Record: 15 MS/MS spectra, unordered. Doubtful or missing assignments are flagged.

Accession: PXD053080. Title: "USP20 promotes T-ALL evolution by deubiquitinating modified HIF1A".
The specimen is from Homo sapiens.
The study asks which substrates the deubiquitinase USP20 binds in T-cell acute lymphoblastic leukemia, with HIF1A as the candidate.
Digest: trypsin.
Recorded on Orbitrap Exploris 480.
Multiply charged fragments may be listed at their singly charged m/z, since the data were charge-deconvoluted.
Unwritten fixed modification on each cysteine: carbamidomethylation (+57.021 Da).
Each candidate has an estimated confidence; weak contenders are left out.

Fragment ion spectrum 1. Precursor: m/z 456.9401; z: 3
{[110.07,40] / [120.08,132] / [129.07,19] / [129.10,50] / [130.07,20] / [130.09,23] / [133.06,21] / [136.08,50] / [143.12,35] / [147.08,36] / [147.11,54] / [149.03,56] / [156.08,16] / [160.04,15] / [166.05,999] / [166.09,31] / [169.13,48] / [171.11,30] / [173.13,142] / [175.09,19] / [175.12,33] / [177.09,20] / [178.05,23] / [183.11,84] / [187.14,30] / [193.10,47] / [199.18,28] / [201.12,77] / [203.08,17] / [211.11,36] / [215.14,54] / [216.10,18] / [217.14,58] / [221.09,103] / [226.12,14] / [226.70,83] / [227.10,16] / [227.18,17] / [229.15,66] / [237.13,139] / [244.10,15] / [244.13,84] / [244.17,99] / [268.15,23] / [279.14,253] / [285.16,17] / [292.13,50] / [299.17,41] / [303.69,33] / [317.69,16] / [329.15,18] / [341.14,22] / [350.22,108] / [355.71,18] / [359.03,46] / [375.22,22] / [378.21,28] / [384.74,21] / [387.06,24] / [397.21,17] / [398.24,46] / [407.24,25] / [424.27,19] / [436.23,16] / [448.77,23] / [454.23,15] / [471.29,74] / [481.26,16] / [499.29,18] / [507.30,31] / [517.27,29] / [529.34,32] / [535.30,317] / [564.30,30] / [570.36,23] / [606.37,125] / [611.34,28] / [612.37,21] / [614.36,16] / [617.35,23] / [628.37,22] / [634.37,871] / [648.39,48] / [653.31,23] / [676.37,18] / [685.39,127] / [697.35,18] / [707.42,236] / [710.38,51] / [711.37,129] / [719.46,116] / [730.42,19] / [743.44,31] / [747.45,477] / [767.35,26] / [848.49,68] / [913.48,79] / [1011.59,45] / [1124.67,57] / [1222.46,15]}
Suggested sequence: ITQRLRLDQPK as its M+1 isotope (tentative, 40%)
Annotation: {"129.10": "y1-H2O", "130.09": "y1-NH3", "147.11": "y1", "187.14": "a2", "215.14": "b2", "244.13": "y4^2+", "244.17": "y2", "384.74": "b6^2+", "499.29": "b4", "612.37": "b5", "1124.67": "b9"}

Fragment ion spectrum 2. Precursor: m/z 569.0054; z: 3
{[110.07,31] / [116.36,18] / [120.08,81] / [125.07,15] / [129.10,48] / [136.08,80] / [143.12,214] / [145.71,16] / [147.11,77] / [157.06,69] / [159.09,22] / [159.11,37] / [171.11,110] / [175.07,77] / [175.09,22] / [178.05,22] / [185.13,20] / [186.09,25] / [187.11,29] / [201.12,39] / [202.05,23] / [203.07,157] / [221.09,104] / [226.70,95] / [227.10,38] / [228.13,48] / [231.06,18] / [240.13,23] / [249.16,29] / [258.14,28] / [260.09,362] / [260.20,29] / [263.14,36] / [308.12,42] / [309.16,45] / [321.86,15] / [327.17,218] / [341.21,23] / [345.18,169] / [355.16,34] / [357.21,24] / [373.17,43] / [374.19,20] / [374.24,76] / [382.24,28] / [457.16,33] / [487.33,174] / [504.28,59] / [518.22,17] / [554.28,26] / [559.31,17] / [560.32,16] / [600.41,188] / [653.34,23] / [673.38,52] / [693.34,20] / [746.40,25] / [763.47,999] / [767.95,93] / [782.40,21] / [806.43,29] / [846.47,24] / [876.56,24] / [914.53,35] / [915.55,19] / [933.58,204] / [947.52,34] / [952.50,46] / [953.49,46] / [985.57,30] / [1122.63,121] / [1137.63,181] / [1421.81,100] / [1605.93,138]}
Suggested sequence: VALSLVHAGALGIEQVK (confident, 98%)
Annotation: {"110.07": "Imm-H", "129.10": "y1-H2O", "143.12": "a2", "147.11": "y1", "171.11": "b2", "357.21": "y3-NH3", "374.24": "y3", "767.95": "y15^2+", "914.53": "y9", "985.57": "y10", "1122.63": "y11", "1421.81": "y14", "1605.93": "y16"}

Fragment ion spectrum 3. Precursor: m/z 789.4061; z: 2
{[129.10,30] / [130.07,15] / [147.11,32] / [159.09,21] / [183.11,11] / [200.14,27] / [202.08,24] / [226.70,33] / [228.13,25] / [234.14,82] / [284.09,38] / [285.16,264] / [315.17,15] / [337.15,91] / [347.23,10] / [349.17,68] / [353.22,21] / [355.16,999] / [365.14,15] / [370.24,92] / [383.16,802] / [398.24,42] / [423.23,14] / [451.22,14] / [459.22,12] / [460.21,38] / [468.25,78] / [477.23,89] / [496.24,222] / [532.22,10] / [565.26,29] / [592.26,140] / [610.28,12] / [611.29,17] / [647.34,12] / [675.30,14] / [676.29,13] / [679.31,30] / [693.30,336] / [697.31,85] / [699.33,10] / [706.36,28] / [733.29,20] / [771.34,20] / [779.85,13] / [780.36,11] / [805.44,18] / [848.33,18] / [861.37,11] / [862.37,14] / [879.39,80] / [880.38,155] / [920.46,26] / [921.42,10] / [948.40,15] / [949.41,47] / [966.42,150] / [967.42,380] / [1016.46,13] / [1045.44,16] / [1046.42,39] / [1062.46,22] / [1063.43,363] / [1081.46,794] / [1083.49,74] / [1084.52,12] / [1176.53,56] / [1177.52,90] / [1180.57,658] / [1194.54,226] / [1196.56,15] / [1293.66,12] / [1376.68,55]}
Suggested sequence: LGNLPYDVTEESIK (confident, 98%)
Annotation: {"129.10": "y1-H2O", "147.11": "y1", "285.16": "b3", "347.23": "y3", "370.24": "a4", "398.24": "b4", "647.34": "y11^2+", "706.36": "y6", "805.44": "y7", "920.46": "y8", "1084.52": "b10-H2O", "1180.57": "y10", "1293.66": "y11"}

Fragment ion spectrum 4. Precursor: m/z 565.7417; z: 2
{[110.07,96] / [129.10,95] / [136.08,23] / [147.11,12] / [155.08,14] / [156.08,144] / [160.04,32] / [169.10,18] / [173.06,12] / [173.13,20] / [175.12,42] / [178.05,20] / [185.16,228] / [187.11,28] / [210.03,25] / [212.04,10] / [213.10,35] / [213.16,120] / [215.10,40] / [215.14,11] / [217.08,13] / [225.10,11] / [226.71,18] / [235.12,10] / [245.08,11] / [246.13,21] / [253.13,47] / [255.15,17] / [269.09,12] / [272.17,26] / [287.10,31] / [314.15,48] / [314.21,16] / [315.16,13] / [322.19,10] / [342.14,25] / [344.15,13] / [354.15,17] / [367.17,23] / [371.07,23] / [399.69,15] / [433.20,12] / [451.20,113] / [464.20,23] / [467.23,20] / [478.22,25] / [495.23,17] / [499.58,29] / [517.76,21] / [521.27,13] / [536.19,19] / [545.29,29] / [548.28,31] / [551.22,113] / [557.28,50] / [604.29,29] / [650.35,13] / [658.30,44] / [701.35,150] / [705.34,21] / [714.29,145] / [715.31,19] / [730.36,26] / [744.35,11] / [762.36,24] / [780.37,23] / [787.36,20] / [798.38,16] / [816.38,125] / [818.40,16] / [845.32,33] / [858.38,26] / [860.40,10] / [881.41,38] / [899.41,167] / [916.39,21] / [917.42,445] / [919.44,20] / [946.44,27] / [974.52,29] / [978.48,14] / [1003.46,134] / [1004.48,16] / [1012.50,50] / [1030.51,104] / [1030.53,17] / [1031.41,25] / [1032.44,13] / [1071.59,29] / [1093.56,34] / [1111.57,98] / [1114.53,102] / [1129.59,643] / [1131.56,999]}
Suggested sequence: VDEEYQNPH (fairly confident, 90%)
Annotation: {"110.07": "Imm-H", "136.08": "Imm-Y", "156.08": "y1", "187.11": "a2", "215.10": "b2", "235.12": "y2-H2O", "253.13": "y2", "344.15": "b3", "367.17": "y3", "495.23": "y4", "658.30": "y5", "916.39": "y7", "1031.41": "y8"}

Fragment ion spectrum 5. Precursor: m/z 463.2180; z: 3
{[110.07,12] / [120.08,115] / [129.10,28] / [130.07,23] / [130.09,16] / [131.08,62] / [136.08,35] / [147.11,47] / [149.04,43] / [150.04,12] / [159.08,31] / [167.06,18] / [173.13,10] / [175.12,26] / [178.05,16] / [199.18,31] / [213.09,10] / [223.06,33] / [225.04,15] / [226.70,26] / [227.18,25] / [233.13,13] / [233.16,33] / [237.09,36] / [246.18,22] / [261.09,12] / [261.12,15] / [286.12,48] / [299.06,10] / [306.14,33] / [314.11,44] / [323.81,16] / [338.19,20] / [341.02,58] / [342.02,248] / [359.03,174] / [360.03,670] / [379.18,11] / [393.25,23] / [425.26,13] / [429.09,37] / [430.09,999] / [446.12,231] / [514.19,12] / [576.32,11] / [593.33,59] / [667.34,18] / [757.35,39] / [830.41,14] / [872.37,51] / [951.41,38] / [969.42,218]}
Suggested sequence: SAFLPDGCDHLR (fairly confident, 85%)
Annotation: {"110.07": "Imm-H", "120.08": "Imm-F", "131.08": "a2", "159.08": "b2", "175.12": "y1", "306.14": "b3", "379.18": "y6^2+", "425.26": "y3", "757.35": "y6", "872.37": "y7", "951.41": "y8-H2O", "969.42": "y8"}

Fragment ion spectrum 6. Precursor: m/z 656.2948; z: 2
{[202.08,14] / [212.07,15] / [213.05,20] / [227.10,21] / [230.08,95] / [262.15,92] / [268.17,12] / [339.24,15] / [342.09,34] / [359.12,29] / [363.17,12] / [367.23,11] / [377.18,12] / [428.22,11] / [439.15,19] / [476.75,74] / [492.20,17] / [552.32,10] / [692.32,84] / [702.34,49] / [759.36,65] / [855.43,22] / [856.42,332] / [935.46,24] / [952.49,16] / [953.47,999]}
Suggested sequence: DNEPPGPIDN(+0.98)SR (confident, 99%)
Annotation: {"202.08": "a2", "212.07": "b2-H2O", "213.05": "b2-NH3", "227.10": "int. EP", "230.08": "b2", "262.15": "y2", "268.17": "int. GPI", "342.09": "b3-NH3", "359.12": "b3", "377.18": "y3", "439.15": "b4-NH3", "492.20": "y4", "702.34": "y6", "759.36": "y7", "856.42": "y8", "935.46": "y9-H2O", "953.47": "y9"}

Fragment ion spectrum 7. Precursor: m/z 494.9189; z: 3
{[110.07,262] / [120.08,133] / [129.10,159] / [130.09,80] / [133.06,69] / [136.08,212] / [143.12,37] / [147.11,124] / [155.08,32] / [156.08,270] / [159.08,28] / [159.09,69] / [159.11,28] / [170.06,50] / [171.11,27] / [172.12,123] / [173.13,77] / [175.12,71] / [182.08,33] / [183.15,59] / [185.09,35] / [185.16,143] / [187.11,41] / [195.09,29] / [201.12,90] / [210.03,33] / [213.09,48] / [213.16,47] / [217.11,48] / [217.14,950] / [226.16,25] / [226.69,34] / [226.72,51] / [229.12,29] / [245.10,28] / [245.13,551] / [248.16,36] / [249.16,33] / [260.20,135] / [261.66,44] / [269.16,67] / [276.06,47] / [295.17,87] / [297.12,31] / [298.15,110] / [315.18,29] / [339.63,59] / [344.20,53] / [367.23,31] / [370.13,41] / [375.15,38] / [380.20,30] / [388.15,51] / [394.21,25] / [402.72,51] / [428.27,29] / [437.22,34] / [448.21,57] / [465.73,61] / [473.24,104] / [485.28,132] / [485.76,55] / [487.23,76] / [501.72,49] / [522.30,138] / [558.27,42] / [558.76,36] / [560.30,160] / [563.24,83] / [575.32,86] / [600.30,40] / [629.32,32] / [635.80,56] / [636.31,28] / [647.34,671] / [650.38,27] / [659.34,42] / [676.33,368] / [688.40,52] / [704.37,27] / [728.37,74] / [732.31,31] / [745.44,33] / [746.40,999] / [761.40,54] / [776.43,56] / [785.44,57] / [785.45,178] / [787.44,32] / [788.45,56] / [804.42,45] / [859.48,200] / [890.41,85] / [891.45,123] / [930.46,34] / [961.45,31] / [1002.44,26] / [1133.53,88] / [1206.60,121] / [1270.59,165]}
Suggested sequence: LVHWCHGAPGVIH (leaning, 75%)
Annotation: {"110.07": "Imm-H", "156.08": "y1", "159.09": "Imm-W", "185.16": "a2", "213.16": "b2", "261.66": "y5^2+", "269.16": "y2", "394.21": "y8^2+", "522.30": "y5", "558.27": "b10^2+", "635.80": "y11^2+", "890.41": "b7", "961.45": "b8", "1133.53": "y10", "1270.59": "y11"}

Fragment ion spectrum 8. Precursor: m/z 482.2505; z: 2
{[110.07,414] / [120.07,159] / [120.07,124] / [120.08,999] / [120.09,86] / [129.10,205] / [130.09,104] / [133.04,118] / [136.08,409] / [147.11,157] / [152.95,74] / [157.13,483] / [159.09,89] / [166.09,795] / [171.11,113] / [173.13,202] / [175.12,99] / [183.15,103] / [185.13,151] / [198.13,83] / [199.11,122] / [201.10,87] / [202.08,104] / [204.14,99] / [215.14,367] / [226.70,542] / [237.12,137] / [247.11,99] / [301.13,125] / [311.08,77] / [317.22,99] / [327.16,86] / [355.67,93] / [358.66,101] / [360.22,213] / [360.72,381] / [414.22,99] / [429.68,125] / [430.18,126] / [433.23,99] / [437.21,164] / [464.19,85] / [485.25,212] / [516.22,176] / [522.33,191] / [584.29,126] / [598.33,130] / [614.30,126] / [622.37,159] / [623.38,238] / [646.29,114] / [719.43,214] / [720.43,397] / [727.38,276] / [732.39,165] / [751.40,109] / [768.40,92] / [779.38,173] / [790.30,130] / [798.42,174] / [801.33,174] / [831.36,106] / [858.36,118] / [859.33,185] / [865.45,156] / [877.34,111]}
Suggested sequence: AIYHLEAF (fairly confident, 95%)
Annotation: {"110.07": "Imm-H", "120.08": "Imm-F", "136.08": "Imm-Y", "157.13": "a2", "166.09": "y1", "185.13": "b2", "237.12": "y2", "414.22": "int. IYH", "485.25": "b4", "598.33": "b5", "727.38": "b6", "779.38": "y6", "798.42": "b7"}

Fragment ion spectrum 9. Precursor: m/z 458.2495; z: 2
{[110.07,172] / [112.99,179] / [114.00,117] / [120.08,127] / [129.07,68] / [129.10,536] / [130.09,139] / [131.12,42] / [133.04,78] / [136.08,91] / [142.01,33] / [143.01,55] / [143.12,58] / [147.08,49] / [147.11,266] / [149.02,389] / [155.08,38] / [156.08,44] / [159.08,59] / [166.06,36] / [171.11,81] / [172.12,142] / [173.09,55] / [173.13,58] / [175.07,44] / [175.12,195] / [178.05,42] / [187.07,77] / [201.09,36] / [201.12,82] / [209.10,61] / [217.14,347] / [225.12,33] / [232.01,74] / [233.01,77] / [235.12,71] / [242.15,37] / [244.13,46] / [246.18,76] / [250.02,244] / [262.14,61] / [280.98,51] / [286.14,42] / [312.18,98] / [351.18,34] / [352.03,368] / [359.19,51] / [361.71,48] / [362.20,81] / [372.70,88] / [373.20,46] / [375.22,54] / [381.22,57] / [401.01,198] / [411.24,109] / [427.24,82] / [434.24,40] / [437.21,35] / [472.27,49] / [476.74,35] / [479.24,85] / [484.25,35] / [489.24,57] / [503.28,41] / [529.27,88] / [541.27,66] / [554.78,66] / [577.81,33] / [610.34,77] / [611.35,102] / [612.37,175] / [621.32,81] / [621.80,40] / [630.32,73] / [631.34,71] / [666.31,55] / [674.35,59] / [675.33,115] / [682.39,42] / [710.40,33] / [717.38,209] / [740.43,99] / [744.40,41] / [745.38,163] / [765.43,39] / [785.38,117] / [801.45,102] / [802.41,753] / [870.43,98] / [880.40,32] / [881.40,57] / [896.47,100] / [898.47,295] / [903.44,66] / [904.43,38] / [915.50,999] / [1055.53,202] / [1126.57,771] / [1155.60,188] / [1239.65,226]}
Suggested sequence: IGNQQIDK (confident, 99%)
Annotation: {"129.10": "y1-H2O", "130.09": "y1-NH3", "143.12": "a2", "147.11": "y1", "171.11": "b2", "244.13": "y2-H2O", "262.14": "y2", "375.22": "y3", "503.28": "y4", "541.27": "b5", "631.34": "y5", "745.38": "y6", "785.38": "y7-NH3", "802.41": "y7"}

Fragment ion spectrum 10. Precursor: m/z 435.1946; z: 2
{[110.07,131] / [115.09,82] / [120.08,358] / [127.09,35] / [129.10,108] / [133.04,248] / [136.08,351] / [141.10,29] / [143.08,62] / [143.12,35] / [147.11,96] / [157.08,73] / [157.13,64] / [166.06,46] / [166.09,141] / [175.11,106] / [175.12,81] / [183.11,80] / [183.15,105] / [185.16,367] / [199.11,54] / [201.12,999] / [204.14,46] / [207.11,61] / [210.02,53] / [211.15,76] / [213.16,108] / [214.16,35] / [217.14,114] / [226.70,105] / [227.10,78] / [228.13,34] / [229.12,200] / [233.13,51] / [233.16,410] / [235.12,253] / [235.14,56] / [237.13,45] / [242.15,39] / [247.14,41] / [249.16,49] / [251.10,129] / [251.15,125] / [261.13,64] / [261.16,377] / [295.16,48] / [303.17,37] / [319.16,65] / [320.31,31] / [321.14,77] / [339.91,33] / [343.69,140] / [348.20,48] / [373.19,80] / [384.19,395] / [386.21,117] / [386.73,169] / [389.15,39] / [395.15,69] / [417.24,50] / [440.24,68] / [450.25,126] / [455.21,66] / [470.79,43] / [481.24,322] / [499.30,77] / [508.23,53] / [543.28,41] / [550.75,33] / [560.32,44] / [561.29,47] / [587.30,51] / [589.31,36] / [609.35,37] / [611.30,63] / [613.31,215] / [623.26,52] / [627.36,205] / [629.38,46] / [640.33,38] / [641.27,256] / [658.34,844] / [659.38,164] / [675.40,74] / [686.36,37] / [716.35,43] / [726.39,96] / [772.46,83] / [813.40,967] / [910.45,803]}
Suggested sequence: unassigned

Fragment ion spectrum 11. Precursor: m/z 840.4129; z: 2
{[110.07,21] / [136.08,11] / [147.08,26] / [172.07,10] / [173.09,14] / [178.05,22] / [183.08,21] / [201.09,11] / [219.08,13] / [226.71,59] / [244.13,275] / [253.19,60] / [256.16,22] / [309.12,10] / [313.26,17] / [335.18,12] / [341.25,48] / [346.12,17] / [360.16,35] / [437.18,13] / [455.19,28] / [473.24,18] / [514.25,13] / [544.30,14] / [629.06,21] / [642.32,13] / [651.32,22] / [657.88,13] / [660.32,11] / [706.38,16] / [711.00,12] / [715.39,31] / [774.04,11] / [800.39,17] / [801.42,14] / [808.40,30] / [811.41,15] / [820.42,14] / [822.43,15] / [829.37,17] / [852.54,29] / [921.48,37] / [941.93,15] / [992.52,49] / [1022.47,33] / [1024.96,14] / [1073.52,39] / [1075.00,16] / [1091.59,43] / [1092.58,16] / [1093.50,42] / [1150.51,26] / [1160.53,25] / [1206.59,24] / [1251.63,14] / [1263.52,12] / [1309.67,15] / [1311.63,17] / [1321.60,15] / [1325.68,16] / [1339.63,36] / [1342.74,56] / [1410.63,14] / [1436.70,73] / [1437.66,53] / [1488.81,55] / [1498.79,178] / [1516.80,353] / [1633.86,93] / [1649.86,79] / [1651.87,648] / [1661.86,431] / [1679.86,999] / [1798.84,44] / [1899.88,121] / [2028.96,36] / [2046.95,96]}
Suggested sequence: GVDHLTNAIAVCGQPQ (leaning, 75%)
Annotation: {"110.07": "Imm-H", "147.08": "y1", "244.13": "y2", "808.40": "b8", "921.48": "b9", "992.52": "b10", "1091.59": "b11", "1251.63": "b12", "1436.70": "b14"}

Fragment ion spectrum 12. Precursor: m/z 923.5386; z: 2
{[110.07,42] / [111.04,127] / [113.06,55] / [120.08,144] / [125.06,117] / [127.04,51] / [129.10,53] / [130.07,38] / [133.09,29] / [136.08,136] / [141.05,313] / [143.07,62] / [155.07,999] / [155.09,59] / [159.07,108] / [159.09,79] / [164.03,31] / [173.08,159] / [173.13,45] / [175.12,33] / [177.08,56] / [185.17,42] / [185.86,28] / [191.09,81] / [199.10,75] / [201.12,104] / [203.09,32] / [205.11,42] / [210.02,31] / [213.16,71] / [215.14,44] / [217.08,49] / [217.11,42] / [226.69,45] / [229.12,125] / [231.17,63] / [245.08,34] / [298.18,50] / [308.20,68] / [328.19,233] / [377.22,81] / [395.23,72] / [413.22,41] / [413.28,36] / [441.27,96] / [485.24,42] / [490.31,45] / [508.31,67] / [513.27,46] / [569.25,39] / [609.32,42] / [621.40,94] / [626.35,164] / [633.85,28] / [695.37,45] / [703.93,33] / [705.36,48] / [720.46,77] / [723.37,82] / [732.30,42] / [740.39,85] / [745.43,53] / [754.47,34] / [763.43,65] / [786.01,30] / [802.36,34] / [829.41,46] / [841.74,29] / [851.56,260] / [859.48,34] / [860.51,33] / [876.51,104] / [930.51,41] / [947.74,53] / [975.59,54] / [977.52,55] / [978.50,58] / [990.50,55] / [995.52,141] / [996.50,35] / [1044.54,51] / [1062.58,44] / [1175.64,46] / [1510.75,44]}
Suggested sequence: DIVINANPASPPLSLLVL (fairly confident, 90%)
Annotation: {"201.12": "a2", "213.16": "y2-H2O", "229.12": "b2", "231.17": "y2", "298.18": "int. PLS", "308.20": "int. PPL", "328.19": "b3", "395.23": "int. SPPL", "413.22": "int. INAN", "441.27": "b4", "508.31": "int. PPLSL", "609.32": "b6-NH3", "621.40": "int. PPLSLL", "626.35": "b6", "723.37": "b7-NH3", "740.39": "b7", "851.56": "y8", "977.52": "b10-H2O", "978.50": "b10-NH3", "995.52": "b10"}

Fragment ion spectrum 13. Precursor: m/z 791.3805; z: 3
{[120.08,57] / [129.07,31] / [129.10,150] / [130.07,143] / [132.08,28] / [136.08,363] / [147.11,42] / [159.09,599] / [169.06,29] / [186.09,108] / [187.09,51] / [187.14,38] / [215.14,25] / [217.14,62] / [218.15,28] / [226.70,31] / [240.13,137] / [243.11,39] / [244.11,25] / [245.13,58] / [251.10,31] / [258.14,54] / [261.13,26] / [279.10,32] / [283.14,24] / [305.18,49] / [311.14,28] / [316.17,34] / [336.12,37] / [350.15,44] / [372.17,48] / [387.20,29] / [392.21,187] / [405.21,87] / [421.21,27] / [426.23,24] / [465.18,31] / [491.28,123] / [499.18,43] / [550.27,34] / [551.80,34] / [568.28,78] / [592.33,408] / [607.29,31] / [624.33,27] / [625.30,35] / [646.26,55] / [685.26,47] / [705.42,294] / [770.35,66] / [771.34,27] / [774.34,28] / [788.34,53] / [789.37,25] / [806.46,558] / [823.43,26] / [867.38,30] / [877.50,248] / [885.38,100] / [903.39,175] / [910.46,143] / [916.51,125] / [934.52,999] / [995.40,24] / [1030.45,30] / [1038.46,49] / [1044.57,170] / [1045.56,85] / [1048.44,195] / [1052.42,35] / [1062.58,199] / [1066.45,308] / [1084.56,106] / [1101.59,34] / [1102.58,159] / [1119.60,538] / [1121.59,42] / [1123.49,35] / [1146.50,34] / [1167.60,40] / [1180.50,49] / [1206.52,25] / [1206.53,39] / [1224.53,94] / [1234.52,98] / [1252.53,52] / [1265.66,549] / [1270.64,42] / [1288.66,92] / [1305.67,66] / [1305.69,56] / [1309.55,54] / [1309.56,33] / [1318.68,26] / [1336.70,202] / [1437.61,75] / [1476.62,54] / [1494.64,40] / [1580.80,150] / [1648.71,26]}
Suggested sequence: QDVLCLCFSPSEETLVASTSK as its M+1 isotope (doubtful, 30%)
Annotation: {"120.08": "Imm-F", "129.10": "y1-H2O", "147.11": "y1", "592.33": "y6", "705.42": "y7", "806.46": "y8", "1123.49": "b9", "1648.71": "b14-H2O"}

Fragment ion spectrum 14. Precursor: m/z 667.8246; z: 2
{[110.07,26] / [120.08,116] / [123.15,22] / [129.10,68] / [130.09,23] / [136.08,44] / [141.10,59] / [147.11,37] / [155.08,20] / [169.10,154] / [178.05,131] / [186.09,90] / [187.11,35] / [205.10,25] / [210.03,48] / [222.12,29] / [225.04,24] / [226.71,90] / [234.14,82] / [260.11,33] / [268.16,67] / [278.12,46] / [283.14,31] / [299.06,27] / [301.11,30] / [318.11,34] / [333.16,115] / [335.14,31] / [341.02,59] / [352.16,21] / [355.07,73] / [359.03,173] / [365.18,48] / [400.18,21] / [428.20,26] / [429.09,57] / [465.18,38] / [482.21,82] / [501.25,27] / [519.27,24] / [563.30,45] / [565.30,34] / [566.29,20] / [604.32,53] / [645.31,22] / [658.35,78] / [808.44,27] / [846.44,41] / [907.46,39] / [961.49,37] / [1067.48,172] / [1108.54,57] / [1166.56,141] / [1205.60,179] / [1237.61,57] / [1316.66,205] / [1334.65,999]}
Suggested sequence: PAVCNDLSIMSK (confident, 99%)
Annotation: {"129.10": "y1-H2O", "130.09": "y1-NH3", "141.10": "a2", "147.11": "y1", "169.10": "b2", "234.14": "y2", "268.16": "b3", "365.18": "y3", "428.20": "b4", "565.30": "y5", "907.46": "y8", "1067.48": "y9", "1166.56": "y10", "1237.61": "y11", "1334.65": "prec"}

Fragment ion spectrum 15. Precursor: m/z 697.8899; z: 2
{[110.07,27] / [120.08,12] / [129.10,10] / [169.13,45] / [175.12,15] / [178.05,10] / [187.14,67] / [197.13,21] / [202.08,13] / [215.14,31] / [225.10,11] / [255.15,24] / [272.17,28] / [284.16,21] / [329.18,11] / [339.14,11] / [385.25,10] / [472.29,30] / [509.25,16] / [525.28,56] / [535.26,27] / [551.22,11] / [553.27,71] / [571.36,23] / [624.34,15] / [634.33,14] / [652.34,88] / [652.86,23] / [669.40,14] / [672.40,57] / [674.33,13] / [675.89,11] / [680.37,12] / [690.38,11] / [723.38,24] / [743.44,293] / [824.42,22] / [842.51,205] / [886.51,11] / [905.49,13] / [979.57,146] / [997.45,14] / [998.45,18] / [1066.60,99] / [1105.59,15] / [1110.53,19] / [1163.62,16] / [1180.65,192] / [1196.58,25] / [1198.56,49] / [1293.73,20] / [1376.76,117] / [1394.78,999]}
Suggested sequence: LTHNSSGLLSPLR (tentative, 55%) / LTNHSSGLLSPLR (doubtful, 15%)
Annotation for the leading candidate: {"110.07": "Imm-H", "175.12": "y1", "187.14": "a2", "197.13": "b2-H2O", "215.14": "b2", "339.14": "int. HNS", "385.25": "y3", "472.29": "y4", "525.28": "a5", "535.26": "b5-H2O", "553.27": "b5", "842.51": "y8", "905.49": "b9-H2O", "1163.62": "y11-NH3", "1180.65": "y11", "1394.78": "prec"}